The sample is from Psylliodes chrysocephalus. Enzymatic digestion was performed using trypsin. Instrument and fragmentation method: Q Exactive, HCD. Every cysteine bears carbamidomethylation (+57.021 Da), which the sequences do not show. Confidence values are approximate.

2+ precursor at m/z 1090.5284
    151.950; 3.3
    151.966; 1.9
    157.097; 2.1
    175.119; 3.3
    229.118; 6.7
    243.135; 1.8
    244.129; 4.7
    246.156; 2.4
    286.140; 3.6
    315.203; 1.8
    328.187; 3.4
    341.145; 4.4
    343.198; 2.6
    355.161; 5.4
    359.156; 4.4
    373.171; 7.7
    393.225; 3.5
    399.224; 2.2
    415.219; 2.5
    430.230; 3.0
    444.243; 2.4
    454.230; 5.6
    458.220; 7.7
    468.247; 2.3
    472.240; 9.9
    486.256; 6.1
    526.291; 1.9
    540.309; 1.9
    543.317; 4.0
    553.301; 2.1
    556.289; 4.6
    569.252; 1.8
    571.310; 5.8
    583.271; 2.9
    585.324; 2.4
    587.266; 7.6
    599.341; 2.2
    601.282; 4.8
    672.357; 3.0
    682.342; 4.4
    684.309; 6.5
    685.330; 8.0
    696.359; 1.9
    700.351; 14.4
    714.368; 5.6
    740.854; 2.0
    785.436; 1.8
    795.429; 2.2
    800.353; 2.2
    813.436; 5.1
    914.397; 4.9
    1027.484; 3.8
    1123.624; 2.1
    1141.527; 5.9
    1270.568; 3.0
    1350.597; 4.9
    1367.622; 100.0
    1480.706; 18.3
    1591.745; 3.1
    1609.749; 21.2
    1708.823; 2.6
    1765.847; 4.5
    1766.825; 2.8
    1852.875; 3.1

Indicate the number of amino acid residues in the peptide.
Its length is 19 residues.

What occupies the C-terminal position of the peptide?
Arginine, written R.

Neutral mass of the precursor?
2179.042 Da, from (m/z − 1.00728) × 2.

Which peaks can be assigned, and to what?
int(GV) at 157.097, y1 at 175.119, b2 at 229.118, int(EL) at 243.135, int(VSG) at 244.129, y2 at 246.156, int(GVE) at 286.140, b3 at 328.187, int(PEN) at 341.145, int(VSGV) at 343.198, int(DVSG) at 359.156, int(SGVE) at 373.171, y3 at 393.225, int(GVEL) at 399.224, b4 at 415.219, a5 at 444.243, b5-H2O at 454.230, b5 at 472.240, a6 at 543.317, b6-H2O at 553.301, y4 at 556.289, b6 at 571.310, a7 at 672.357, b7-H2O at 682.342, y11(2+) at 684.309, y5 at 685.330, b7 at 700.351, y12(2+) at 740.854, a8 at 785.436, b8-H2O at 795.429, y6 at 800.353, b8 at 813.436, y7 at 914.397, y8 at 1027.484, y9 at 1141.527, y10 at 1270.568, y11-NH3 at 1350.597, y11 at 1367.622, y12 at 1480.706, y13-H2O at 1591.745, y13 at 1609.749, y14 at 1708.823, y15 at 1765.847, y16 at 1852.875

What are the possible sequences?
IDVSGVELPENLNDEYFAR
ID confidence: 0.99

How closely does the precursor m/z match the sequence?
The deviation from the calculated m/z of 1090.5289 is -0.5 ppm.